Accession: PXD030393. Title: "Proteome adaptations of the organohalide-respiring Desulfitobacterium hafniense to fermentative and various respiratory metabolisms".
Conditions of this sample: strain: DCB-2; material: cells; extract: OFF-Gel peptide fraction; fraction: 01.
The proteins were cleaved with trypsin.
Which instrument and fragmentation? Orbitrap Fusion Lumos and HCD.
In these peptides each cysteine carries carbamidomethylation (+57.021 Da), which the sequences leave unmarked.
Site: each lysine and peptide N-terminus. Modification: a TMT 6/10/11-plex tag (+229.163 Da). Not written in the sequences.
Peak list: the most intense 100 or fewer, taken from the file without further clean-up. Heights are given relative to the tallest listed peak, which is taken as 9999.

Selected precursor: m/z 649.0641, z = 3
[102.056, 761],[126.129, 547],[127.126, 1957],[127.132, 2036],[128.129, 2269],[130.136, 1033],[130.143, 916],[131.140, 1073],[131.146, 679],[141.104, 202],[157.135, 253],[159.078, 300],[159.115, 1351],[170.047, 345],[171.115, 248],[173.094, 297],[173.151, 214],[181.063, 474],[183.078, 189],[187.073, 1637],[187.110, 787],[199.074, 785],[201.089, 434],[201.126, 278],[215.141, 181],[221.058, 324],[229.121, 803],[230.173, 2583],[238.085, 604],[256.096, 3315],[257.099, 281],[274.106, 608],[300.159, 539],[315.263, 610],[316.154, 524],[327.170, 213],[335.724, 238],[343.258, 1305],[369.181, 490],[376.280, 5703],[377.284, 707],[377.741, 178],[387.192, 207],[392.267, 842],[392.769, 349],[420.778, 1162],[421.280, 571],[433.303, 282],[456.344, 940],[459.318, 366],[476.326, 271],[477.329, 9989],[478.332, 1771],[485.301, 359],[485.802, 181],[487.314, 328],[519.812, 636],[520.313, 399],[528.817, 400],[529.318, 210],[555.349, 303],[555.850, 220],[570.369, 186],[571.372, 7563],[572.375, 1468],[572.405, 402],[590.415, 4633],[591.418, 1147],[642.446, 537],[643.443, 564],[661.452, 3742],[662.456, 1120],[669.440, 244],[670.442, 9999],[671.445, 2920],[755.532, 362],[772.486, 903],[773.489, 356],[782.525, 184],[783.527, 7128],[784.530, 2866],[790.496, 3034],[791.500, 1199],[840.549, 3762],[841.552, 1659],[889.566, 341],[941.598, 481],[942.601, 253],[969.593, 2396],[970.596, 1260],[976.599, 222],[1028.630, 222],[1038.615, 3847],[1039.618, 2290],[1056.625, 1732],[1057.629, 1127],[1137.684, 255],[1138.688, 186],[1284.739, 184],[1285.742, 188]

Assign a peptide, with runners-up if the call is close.
IIDVLGESVEALTK - firm

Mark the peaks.
376.280	y1
477.329	y2
590.415	y3
661.452	y4
790.496	y5
889.566	y6
976.599	y7
343.258	b1
456.344	b2
571.372	b3
670.442	b4
783.527	b5
840.549	b6
969.593	b7
1056.625	b8
1284.739	b10
459.318	y2-H2O
572.405	y3-H2O
643.443	y4-H2O
772.486	y5-H2O
1038.615	b8-H2O
1137.684	b9-H2O
315.263	a1
642.446	a4
755.532	a5
941.598	a7
1028.630	a8
159.078	internal-GE-CO
159.115	internal-SV-CO
171.115	internal-LG
173.094	internal-EA-CO
183.078	internal-EA-H2O
187.073	internal-GE
187.110	internal-SV
201.089	internal-EA
201.126	internal-ID-CO
215.141	internal-LT
229.121	internal-ID
256.096	internal-GES-H2O
274.106	internal-GES
300.159	internal-LGE
316.154	internal-ESV
387.192	internal-LGES
102.056	imm(E)
230.173	intact tag
126.129	reporter ion
127.126	reporter ion
127.132	reporter ion
128.129	reporter ion
130.136	reporter ion
130.143	reporter ion
131.140	reporter ion
131.146	reporter ion
257.099	internal-GES-H2O 13C
377.284	y1 13C
478.332	y2 13C
572.375	b3 13C
591.418	y3 13C
662.456	y4 13C
671.445	b4 13C
773.489	y5-H2O 13C
784.530	b5 13C
791.500	y5 13C
841.552	b6 13C
942.601	a7 13C
970.596	b7 13C
1039.618	b8-H2O 13C
1057.629	b8 13C
1138.688	b9-H2O 13C
1285.742	b10 13C